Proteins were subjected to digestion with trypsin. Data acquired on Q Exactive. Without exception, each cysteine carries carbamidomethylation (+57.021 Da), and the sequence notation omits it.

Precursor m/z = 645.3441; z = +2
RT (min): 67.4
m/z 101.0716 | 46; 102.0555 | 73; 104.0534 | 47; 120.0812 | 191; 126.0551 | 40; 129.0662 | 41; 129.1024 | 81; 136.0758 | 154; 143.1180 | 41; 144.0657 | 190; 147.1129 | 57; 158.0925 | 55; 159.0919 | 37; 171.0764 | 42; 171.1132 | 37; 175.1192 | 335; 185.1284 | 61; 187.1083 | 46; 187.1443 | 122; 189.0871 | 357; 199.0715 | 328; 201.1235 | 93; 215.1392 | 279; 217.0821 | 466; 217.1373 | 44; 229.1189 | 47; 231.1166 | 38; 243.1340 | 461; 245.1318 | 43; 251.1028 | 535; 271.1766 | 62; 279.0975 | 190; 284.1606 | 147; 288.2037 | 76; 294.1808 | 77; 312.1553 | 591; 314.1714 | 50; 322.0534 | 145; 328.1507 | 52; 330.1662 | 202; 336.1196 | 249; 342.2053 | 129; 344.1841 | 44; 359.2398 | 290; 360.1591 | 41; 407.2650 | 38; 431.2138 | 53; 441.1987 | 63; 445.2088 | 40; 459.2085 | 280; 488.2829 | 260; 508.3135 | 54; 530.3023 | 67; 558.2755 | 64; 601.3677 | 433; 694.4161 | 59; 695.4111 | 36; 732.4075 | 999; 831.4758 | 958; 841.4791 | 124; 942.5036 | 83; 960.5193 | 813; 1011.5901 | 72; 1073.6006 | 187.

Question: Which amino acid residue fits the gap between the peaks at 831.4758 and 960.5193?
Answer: Gap 129.0435: glutamate (E), residue mass 129.0426.

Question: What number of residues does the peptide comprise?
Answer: Residues: 11.

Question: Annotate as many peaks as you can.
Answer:
175.1192 y1
288.2037 y2
359.2398 y3
488.2829 y4
601.3677 y5
732.4075 y6
831.4758 y7
960.5193 y8
1073.6006 y9
217.0821 b2
330.1662 b3
459.2085 b4
558.2755 b5
158.0925 y1-NH3
271.1766 y2-NH3
942.5036 y8-H2O
199.0715 b2-H2O
312.1553 b3-H2O
441.1987 b4-H2O
189.0871 a2
431.2138 a4
185.1284 internal AL
187.1443 internal TL-CO
201.1235 internal EV-CO
215.1392 internal TL
217.1373 internal ML-CO
229.1189 internal EV
231.1166 internal VM
243.1340 internal LE
245.1318 internal ML
314.1714 internal LEA
342.2053 internal LEV
344.1841 internal TLE
360.1591 internal EVM
445.2088 internal MLEA
102.0555 imm. E
104.0534 imm. M

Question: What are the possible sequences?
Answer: DTLEVMLEALR (secure, 99%)

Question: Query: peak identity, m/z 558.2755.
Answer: m/z 558.2755 is identified as b5, representing the first 5 residues (DTLEV), charge 1+.

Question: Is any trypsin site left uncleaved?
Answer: None present.

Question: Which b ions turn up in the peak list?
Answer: b2, b3, b4 and b5.